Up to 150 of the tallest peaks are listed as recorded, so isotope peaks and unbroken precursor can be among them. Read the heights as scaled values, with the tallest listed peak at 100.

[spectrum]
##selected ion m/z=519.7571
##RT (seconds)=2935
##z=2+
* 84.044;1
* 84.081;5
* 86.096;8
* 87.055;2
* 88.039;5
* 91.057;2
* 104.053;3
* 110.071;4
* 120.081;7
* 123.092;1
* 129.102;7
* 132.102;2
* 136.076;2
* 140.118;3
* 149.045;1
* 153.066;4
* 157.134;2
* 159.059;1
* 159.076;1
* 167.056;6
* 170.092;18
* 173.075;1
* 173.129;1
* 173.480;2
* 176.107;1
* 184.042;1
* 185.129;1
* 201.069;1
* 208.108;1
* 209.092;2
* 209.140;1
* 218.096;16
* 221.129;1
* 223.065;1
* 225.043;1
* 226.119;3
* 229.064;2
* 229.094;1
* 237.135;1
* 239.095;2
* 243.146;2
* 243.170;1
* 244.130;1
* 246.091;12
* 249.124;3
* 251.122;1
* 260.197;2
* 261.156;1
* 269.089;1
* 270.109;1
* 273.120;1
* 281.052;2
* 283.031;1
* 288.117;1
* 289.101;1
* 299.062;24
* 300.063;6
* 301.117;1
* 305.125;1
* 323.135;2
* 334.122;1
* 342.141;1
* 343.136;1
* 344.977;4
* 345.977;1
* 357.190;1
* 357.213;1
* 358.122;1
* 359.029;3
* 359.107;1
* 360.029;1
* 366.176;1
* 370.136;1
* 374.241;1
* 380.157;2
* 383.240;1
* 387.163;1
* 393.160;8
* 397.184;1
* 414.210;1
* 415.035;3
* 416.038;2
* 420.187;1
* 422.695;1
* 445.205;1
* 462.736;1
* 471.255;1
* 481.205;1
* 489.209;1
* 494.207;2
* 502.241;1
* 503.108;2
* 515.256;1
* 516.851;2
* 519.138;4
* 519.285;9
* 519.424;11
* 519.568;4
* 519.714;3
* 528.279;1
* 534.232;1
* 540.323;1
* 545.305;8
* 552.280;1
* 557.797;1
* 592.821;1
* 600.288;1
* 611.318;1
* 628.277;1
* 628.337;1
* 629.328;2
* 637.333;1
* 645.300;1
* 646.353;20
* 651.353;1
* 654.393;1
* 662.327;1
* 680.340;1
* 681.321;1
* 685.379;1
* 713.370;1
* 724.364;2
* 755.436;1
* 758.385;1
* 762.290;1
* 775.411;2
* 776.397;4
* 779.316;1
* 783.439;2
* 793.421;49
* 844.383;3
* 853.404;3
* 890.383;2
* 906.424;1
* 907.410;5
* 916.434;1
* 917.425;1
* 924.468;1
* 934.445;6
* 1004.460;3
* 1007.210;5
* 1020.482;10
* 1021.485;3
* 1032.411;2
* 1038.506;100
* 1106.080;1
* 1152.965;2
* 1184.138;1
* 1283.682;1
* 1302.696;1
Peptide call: NMFTGNNKI (85%) / NMFTREQL (10%)
Molecular formula: C44H71N13O14S
Precursor mass error: +3.1 ppm
Explained intensity: 52%
Cleavages seen: 7 of 8
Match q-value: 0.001
Source protein: 3-hydroxy-3-methylglutaryl-coenzyme A reductase (HMGCR, P04035)
Order not fixed by the main ion series: G5-N6
Assigned peaks for the first candidate:
y1 132.102
y2 260.197
y3 374.241
y5 545.305
y6 646.353
y7 793.421
y8 924.468
y8²⁺ 462.736
b2 246.091
b3 393.160
b4 494.207
b7 779.316
b8 907.410
y2-NH3 243.170
y3-NH3 357.213
y4-NH3 471.255
y5-NH3 528.279
y6-H2O 628.337
y6-NH3 629.328
y7-H2O 775.411
y7-NH3 776.397
b2-NH3 229.064
b7-NH3 762.290
b8-NH3 890.383
b8-H2O²⁺ 445.205
a1 87.055
a2 218.096
precursor 1038.506
int. TGN 273.120
int. NNK 357.190
int. TGNN 387.163
int. GNNK 414.210
int. FTGN 420.187
K-NH3 immonium 84.081
L/I immonium 86.096
M immonium 104.053
F immonium 120.081

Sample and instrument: The analysed material came from Homo sapiens. Peptides analyzed as is, no protease digest. Acquisition was done on Orbitrap Fusion.